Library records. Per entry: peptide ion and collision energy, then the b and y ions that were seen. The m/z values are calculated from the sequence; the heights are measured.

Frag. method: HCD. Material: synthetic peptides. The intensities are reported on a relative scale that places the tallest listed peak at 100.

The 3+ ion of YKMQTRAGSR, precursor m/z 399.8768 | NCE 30
    175.119=3 y(1)
    292.166=2 b(2)
    324.183=2 y(6) 2+
    388.212=9 y(7) 2+
    390.210=2 y(4)
    453.732=100 y(8) 2+
    517.780=41 y(9) 2+

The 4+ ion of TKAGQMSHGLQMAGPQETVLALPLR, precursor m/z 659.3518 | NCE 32
    175.119=10 y(1)
    230.150=6 b(2)
    341.734=3 y(6) 2+
    358.208=2 b(4)
    385.256=32 y(3)
    449.714=2 b(9) 2+
    466.892=3 b(14) 3+
    498.340=34 y(4)
    506.256=3 b(10) 2+
    541.929=4 b(16) 3+
    569.377=59 y(5)
    570.285=12 b(11) 2+
    584.943=7 b(17) 3+
    618.626=3 b(18) 3+
    635.805=14 b(12) 2+
    671.324=31 b(13) 2+
    682.461=100 y(6)
    699.834=57 b(14) 2+
    704.340=2 b(7)
    748.361=5 b(15) 2+
    781.529=16 y(7)
    812.390=24 b(16) 2+
    841.398=4 b(8)
    876.911=13 b(17) 2+
    882.577=10 y(8)
    898.420=2 b(9)
    927.435=9 b(18) 2+
    976.969=4 b(19) 2+
    1011.620=3 y(9)
    1139.563=2 b(11)
    1341.640=4 b(13)
    1398.662=3 b(14)

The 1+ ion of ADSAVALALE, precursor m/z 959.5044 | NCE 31
    148.060=7 y(1)
    261.145=29 y(2)
    274.103=28 b(3)
    332.182=9 y(3)
    345.140=46 b(4)
    444.209=72 b(5)
    445.266=6 y(4)
    515.246=100 b(6)
    628.330=75 b(7)
    699.367=45 b(8)

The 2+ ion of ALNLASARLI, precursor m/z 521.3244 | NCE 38
    132.102=2 y(1)
    185.128=54 b(2)
    245.186=4 y(2)
    299.171=69 b(3)
    401.287=6 y(3)
    412.255=5 b(4)
    472.324=13 y(4)
    483.293=1 b(5)
    559.356=62 y(5)
    630.393=100 y(6)
    743.477=27 y(7)
    797.463=1 b(8)
    857.520=36 y(8)

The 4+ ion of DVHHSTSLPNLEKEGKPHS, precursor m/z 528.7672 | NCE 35
    106.050=7 y(1)
    215.103=5 b(2)
    243.109=10 y(2)
    245.114=3 b(4) 2+
    263.143=2 y(5) 2+
    288.630=5 b(5) 2+
    339.154=8 b(6) 2+
    340.162=35 y(3)
    352.162=15 b(3)
    382.670=15 b(7) 2+
    391.711=7 y(7) 2+
    412.551=43 y(11) 3+
    439.212=7 b(8) 2+
    450.245=2 y(12) 3+
    456.233=3 y(8) 2+
    468.257=2 y(4)
    487.738=3 b(9) 2+
    489.220=13 b(4)
    512.775=10 y(9) 2+
    525.278=13 y(5)
    544.760=6 b(10) 2+
    569.796=17 y(10) 2+
    576.253=7 b(5)
    587.636=5 y(16) 3+
    601.302=3 b(11) 2+
    618.323=100 y(11) 2+
    633.322=11 y(17) 3+
    654.321=12 y(6)
    666.345=2 y(18) 3+
    669.673=2 b(18) 3+
    674.865=5 y(12) 2+
    677.300=3 b(6)
    718.381=7 y(13) 2+
    764.332=12 b(7)
    768.904=2 y(14) 2+
    782.416=10 y(7)
    812.420=3 y(15) 2+
    877.416=5 b(8)
    911.458=6 y(8)
    1024.542=3 y(9)
    1088.512=1 b(10)
    1138.585=1 y(10)
    1235.638=1 y(11)

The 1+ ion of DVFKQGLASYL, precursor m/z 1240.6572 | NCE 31
    215.103=54 b(2)
    362.171=48 b(3)
    490.266=27 b(4)
    618.325=100 b(5)
    675.346=41 b(6)
    751.398=21 y(7)
    788.430=46 b(7)
    859.467=42 b(8)
    879.493=45 y(8)
    946.499=48 b(9)
    1026.562=24 y(9)
    1109.563=19 b(10)

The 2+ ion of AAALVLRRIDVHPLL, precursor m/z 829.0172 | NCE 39
    132.102=2 y(1)
    143.081=15 b(2)
    214.119=30 b(3)
    245.186=20 y(2)
    327.203=19 b(4)
    342.239=38 y(3)
    426.271=13 b(5)
    479.298=4 y(4)
    482.824=2 b(9) 2+
    539.355=3 b(6)
    540.338=100 b(10) 2+
    578.366=4 y(5)
    589.872=6 b(11) 2+
    658.401=22 b(12) 2+
    695.456=4 b(7)
    706.928=6 b(13) 2+
    763.470=8 b(14) 2+
    851.557=3 b(8)
    962.578=2 y(8)
    964.641=5 b(9)
    1079.668=14 b(10)
    1178.737=5 b(11)
    1315.796=2 b(12)

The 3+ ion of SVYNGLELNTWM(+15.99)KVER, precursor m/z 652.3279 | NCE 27
    175.119=4 y(1)
    187.108=34 b(2)
    304.162=3 y(2)
    350.171=5 b(3)
    403.230=3 y(3)
    483.247=1 y(7) 2+
    531.325=2 y(4)
    540.269=5 y(8) 2+
    596.811=12 y(9) 2+
    661.332=24 y(10) 2+
    678.360=3 y(5)
    717.874=10 y(11) 2+
    746.385=50 y(12) 2+
    803.406=42 y(13) 2+
    864.440=3 y(6)
    884.938=100 y(14) 2+
    890.932=2 b(15) 2+
    965.487=3 y(7)
    1079.530=5 y(8)
    1192.614=4 y(9)
    1321.657=3 y(10)